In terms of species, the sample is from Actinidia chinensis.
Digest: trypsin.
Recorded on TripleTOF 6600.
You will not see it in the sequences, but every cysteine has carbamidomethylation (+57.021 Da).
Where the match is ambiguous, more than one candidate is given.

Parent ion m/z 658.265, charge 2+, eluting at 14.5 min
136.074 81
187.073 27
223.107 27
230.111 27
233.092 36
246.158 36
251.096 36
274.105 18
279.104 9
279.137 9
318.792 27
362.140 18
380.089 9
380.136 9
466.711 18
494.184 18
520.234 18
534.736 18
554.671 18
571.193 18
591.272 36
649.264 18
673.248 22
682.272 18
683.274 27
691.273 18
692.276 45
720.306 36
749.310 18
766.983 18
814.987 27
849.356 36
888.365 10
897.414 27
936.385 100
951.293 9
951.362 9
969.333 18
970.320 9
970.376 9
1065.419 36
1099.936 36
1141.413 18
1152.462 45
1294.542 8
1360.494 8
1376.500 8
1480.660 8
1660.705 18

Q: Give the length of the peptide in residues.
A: Number of residues: 11.

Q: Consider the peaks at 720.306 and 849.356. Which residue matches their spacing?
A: The spacing of 129.050 matches glutamate (E), whose residue mass is 129.043.

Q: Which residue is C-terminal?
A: Residue: arginine (R).

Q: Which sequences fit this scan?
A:
* YSESEEASEER 99%

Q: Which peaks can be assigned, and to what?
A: y4 (520.234), y5 +A (591.272), y6 +E (720.306), y7 +E (849.356), y8 +S (936.385), y9 +E (1065.419), y10 +S (1152.462), b10 (1141.413), b2-H2O (233.092), a2 (223.107), precursor-H2O++ (649.264), Y immonium (136.074)

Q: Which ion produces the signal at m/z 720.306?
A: m/z 720.306 = y6; the last 6 residues (EASEER), charge 1+.

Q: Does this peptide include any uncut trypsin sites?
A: It has none.

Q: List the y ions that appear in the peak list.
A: y4, y5, y6, y7, y8, y9 and y10.

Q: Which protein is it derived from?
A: Myosin-11 like (CEY00_Acc25336, A0A2R6PYH8), residues 1002 to 1012 (shared; other genes: 1).